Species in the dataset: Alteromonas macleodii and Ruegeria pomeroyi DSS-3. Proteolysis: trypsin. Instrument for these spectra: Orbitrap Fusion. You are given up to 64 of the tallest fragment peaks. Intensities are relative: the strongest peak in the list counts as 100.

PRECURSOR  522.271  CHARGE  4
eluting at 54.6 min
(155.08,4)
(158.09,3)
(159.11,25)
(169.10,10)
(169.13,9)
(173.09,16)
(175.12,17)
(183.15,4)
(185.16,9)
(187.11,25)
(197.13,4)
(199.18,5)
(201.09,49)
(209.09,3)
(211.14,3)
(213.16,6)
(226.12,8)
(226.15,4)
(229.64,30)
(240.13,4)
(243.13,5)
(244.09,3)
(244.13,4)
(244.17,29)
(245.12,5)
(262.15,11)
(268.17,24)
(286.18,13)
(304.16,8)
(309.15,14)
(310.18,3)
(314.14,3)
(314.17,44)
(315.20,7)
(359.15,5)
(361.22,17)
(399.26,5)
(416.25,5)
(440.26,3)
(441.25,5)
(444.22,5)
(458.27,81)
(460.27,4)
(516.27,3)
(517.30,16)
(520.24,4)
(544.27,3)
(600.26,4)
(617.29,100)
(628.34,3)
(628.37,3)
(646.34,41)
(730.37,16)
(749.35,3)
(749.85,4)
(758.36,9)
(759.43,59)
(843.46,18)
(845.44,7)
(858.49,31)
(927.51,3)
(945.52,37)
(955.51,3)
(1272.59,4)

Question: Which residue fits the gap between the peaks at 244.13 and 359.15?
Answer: Gap of 115.02 observed, consistent with residue mass 115.03 for aspartate (D).

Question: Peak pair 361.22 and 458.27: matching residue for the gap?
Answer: The spacing comes out at 97.05. That corresponds to proline (P), residue mass 97.05.

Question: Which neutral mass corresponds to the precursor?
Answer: That works out to 2085.055 Da: (m/z − 1.00728) × 4.

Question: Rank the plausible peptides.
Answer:
#1 DKDGKDKPLMNESGIPVSR | very high

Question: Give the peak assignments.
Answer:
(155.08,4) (?)
(158.09,3) (y1-NH3)
(159.11,25) (?)
(169.10,10) (?)
(169.13,9) (?)
(173.09,16) (?)
(175.12,17) (y1)
(183.15,4) (?)
(185.16,9) (?)
(187.11,25) (?)
(197.13,4) (?)
(199.18,5) (?)
(201.09,49) (?)
(209.09,3) (?)
(211.14,3) (?)
(213.16,6) (?)
(226.12,8) (b2-H2O)
(226.15,4) (?)
(229.64,30) (y4++)
(240.13,4) (?)
(243.13,5) (?)
(244.09,3) (?)
(244.13,4) (b2)
(244.17,29) (?)
(245.12,5) (y2-NH3)
(262.15,11) (y2)
(268.17,24) (internal-GIP)
(286.18,13) (?)
(304.16,8) (?)
(309.15,14) (?)
(310.18,3) (?)
(314.14,3) (?)
(314.17,44) (?)
(315.20,7) (?)
(359.15,5) (b3)
(361.22,17) (y3)
(399.26,5) (?)
(416.25,5) (?)
(440.26,3) (y4-H2O)
(441.25,5) (y4-NH3)
(444.22,5) (?)
(458.27,81) (y4)
(460.27,4) (?)
(516.27,3) (?)
(517.30,16) (?)
(520.24,4) (?)
(544.27,3) (b5)
(600.26,4) (?)
(617.29,100) (?)
(628.34,3) (?)
(628.37,3) (y6)
(646.34,41) (?)
(730.37,16) (?)
(749.35,3) (b14-H2O++)
(749.85,4) (b14-NH3++)
(758.36,9) (b14++)
(759.43,59) (?)
(843.46,18) (?)
(845.44,7) (?)
(858.49,31) (?)
(927.51,3) (?)
(945.52,37) (?)
(955.51,3) (?)
(1272.59,4) (?)
Probably mixed in: VSVLETTAPK/2 at m/z 522.80, with 187.11 -> b2, 244.17 -> y2, 286.18 -> b3, 315.20 -> y3, 399.26 -> b4, 416.25 -> y4, 517.30 -> y5, 646.34 -> y6, 759.43 -> y7, 858.49 -> y8, 945.52 -> y9